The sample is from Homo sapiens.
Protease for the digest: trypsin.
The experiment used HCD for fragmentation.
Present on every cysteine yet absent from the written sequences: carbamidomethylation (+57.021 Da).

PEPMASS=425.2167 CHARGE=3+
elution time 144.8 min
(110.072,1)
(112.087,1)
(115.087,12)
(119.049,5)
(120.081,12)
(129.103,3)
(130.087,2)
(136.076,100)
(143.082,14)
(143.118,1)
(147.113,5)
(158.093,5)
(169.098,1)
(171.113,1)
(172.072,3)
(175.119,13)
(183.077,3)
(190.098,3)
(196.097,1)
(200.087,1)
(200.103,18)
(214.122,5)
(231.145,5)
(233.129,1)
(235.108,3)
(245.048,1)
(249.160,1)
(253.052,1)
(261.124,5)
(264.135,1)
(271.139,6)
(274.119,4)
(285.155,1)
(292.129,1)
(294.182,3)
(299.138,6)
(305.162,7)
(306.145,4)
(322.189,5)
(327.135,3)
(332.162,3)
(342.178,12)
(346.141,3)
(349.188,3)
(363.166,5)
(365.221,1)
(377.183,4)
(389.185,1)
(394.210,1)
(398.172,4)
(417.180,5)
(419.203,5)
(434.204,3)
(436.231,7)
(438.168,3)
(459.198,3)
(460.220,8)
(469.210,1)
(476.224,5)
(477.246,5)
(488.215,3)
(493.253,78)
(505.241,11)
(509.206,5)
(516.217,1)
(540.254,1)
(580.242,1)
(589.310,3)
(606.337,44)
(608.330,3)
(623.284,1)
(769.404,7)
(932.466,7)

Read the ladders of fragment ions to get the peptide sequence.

The precursor, m/z 425.2167 with charge state 3+, has neutral mass 1272.628 Da.

y series, reading in from the C-terminus, initial value water plus a proton (19.018):
y1 175.119: +156.101 = R
y2 322.189: +147.070 = F
y3 436.231: +114.042 = N
y4 493.253: +57.022 = G
y5 606.337: +113.084 = L/I
y6 769.404: +163.067 = Y
y7 932.466: +163.062 = Y
What is left from the last y ion to MH+: 341.17 = an open gap

b series (read from the N-terminus; start 1.007, a proton):
b2 143.082: +142.075 = possibly A + A
b4 342.178: +199.096 = a mass that would fit A + Q
b5 505.241: +163.063 = Y

These singly charged ions give only part of the sequence: <gap 142.075><gap 199.096>YYLGNFR. I and L are not distinguished.

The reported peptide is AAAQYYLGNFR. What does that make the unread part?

- AA: calculated 142.074, observed 142.075
- AQ: calculated 199.096, observed 199.096
Peptide mass: 1272.625 Da (calculated).

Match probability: 99%
Annotated peaks:
| m/z | ion |
|---|---|
| 175.12 | y1 +R |
| 322.19 | y2 +F |
| 436.23 | y3 +N |
| 493.25 | y4 +G |
| 606.34 | y5 +L |
| 769.40 | y6 +Y |
| 932.47 | y7 +Y |
| 143.08 | b2 +AA |
| 342.18 | b4 +AQ |
| 505.24 | b5 +Y |
| 158.09 | y1-NH3 |
| 305.16 | y2-NH3 |
| 419.20 | y3-NH3 |
| 476.22 | y4-NH3 |
| 589.31 | y5-NH3 |
| 488.22 | b5-NH3 |
| 115.09 | a2 |
| 477.25 | a5 |
| 143.12 | internal LG-CO |
| 171.11 | internal LG |
| 172.07 | internal GN |
| 200.10 | internal AQ |
| 264.14 | internal QY-CO |
| 271.14 | internal AAQ |
| 285.16 | internal LGN |
| 292.13 | internal QY |
| 299.14 | internal YY-CO |
| 327.14 | internal YY |
| 363.17 | internal AQY |
| 434.20 | internal AAQY |
| 112.09 | R-NH3 immonium |
| 120.08 | F immonium |
| 136.08 | Y immonium |